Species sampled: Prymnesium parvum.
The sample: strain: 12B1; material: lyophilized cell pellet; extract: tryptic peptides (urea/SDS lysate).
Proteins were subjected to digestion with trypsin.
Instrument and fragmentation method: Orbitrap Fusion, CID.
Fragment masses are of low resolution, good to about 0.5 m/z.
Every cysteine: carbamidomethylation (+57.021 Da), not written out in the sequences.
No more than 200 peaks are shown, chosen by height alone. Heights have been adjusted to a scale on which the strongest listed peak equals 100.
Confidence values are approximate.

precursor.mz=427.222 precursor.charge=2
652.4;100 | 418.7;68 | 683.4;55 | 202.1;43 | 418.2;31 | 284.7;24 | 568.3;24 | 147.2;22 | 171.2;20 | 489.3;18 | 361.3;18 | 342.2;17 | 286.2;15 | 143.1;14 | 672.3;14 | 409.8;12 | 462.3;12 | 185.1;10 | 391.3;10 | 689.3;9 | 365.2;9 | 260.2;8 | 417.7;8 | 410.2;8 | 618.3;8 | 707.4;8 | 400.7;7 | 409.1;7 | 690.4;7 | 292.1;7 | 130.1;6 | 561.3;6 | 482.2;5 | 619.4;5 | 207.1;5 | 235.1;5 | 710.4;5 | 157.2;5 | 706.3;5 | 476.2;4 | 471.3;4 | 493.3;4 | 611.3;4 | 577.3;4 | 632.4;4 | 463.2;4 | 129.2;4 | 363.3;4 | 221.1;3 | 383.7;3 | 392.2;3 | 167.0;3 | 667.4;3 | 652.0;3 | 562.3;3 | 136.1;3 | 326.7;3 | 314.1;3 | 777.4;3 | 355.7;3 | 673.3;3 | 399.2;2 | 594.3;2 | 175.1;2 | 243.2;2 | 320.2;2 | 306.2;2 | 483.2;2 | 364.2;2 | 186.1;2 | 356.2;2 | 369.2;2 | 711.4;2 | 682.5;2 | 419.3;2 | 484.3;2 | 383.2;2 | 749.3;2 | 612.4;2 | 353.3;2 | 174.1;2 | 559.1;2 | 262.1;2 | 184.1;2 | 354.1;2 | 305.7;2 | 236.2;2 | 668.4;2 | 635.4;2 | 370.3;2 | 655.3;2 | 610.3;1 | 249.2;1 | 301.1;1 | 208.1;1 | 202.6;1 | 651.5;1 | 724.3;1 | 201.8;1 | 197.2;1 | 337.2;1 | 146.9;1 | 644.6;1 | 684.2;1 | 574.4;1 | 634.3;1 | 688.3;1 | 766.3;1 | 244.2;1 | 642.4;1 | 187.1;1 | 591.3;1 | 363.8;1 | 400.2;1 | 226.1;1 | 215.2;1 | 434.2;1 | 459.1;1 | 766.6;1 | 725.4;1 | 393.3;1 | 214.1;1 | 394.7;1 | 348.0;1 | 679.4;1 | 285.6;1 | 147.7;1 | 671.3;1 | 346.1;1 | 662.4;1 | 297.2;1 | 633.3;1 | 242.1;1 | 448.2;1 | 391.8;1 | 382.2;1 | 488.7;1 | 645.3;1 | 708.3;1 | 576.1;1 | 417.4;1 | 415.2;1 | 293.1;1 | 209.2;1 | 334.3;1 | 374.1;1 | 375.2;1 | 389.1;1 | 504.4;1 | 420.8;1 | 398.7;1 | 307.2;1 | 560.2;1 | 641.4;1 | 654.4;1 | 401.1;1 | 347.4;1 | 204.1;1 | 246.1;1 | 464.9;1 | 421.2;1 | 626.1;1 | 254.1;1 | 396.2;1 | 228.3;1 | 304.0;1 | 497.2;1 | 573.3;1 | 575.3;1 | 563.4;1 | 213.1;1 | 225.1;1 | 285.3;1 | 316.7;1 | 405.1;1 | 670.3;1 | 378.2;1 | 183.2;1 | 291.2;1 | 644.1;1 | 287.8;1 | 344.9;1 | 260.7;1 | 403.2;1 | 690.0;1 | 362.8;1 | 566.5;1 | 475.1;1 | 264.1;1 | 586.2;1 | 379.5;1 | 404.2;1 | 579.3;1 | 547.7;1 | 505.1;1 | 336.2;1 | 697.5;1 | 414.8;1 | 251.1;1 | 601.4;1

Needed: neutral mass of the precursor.
852.429 Da, obtained as 2 × (m/z − 1.00728).

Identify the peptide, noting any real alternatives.
SNYQTIK
Confidence: very high, 99%

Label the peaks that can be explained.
[(147.2, "y1+"), (260.2, "y2+"), (361.3, "y3+"), (489.3, "y4+"), (652.4, "y5+"), (202.1, "b2+"), (365.2, "b3+"), (493.3, "b4+"), (594.3, "b5+"), (707.4, "b6+"), (129.2, "y1-H2O+"), (130.1, "y1-NH3+"), (243.2, "y2-NH3+"), (471.3, "y4-H2O+"), (185.1, "b2-NH3+"), (476.2, "b4-NH3+"), (577.3, "b5-NH3+"), (689.3, "b6-H2O+"), (418.7, "precursor-H2O++"), (136.1, "Imm-Y"), (708.3, "b6+ isotope")]

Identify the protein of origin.
MHD domain-containing protein (AB1Y20_016613, A0AB34IAB7), residues 410 to 416.

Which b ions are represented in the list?
b2, b3, b4, b5 and b6.

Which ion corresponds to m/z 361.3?
The peak at m/z 361.3 is the ion y3+, which here means the last 3 residues (TIK), charge 1+.